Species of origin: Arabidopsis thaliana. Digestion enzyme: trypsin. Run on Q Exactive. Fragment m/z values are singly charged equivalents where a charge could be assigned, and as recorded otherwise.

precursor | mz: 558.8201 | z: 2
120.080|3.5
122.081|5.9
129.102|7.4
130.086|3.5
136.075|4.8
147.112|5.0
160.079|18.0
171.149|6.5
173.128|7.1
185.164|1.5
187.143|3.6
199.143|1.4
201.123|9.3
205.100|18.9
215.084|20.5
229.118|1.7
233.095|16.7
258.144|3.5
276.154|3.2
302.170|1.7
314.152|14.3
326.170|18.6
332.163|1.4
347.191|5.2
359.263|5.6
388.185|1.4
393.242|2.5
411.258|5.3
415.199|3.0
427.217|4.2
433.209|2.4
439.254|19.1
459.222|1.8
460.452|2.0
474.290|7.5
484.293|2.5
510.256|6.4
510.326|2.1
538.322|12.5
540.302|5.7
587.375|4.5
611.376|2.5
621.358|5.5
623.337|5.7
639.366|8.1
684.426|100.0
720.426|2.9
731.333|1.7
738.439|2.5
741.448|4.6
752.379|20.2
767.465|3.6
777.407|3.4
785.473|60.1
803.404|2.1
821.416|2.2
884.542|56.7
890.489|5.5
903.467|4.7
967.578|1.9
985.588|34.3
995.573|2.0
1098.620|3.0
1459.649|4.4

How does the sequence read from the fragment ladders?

The precursor sits at m/z 558.8201 with charge 2+, so the neutral mass is 1115.626 Da.

y ions, from the C-terminus, starting at water plus a proton (19.018):
y1 147.112: +128.094 = K
y3 359.263: +212.151 = possibly L/I + V (order not shown)
y4 474.290: +115.027 = D
y5 587.375: +113.085 = L/I
y6 684.426: +97.051 = P
y7 785.473: +101.047 = T
y8 884.542: +99.069 = V
y9 985.588: +101.046 = T
The last y ion falls 131.04 short of MH+, which corresponds to M

From a start of one proton (1.007), the b ions read from the N-terminal end:
b2 233.095: +232.088 = possibly M + T (order not shown)
b3 332.163: +99.068 = V
b4 433.209: +101.046 = T

Partial sequence: MTVTPLD(212.151 Da)K. L stands for leucine or isoleucine, which have the same mass.

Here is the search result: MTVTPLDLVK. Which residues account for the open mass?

The gap of 212.151 is LV, calculated 212.152.
Whole peptide: calculated 1115.626 Da, measured 1115.626.

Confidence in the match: 0.99
Marked peaks: y1+ = 147.112, y3+ = 359.263, y4+ = 474.290, y5+ = 587.375, y6+ = 684.426, y7+ = 785.473, y7++ = 393.242, y8+ = 884.542, y9+ = 985.588, b2+ = 233.095, b3+ = 332.163, b4+ = 433.209, y1-H2O+ = 129.102, y1-NH3+ = 130.086, y7-H2O+ = 767.465, y9-H2O+ = 967.578, y9-H2O++ = 484.293, b2-H2O+ = 215.084, b3-H2O+ = 314.152, b4-H2O+ = 415.199, a2+ = 205.100, int TV-CO = 173.128, int TV = 201.123, int LD = 229.118, int TVT = 302.170, int PLD = 326.170, int VTPL = 411.258, int TPLD = 427.217, int PLDL = 439.254, int PLDLV = 538.322